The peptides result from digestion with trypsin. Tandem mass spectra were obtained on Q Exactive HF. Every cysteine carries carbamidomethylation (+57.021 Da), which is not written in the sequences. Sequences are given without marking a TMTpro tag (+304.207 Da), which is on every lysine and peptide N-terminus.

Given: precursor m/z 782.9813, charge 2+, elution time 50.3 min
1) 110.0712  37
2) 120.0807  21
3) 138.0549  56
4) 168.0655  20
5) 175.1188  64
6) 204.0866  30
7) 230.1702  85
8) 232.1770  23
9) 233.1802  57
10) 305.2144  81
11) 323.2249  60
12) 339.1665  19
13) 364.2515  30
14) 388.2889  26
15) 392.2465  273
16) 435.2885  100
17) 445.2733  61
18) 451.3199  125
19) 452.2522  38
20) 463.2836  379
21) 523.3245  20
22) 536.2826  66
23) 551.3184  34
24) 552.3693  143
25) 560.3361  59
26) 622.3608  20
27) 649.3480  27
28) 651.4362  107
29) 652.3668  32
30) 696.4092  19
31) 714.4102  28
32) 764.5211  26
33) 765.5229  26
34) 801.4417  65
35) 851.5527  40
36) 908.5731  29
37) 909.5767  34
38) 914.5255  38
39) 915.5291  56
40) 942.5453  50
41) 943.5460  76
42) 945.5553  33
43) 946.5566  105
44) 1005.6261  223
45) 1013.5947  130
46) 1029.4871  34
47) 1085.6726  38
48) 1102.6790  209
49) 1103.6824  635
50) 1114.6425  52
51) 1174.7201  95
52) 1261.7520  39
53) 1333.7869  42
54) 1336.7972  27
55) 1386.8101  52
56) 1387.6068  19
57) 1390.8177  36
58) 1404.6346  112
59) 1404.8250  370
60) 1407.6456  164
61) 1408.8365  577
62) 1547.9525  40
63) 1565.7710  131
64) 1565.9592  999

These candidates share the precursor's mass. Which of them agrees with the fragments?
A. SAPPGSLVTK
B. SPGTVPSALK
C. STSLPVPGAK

Answer: A, SAPPGSLVTK. How many b and y ions match? 16 for A, 3 for B and 3 for C.

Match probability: 0.99
Fragment assignments:
305.2144  tag ion
339.1665  internal-PPGS
364.2515  a1
392.2465  b1
435.2885  a2
445.2733  b2-H2O
451.3199  y1
452.2522  internal-PPGSL
463.2836  b2
551.3184  internal-PPGSLV
552.3693  y2
560.3361  b3
651.4362  y3
714.4102  b5
764.5211  y4
801.4417  b6
851.5527  y5
908.5731  y6
914.5255  b7
1005.6261  y7
1013.5947  b8
1102.6790  y8
1114.6425  b9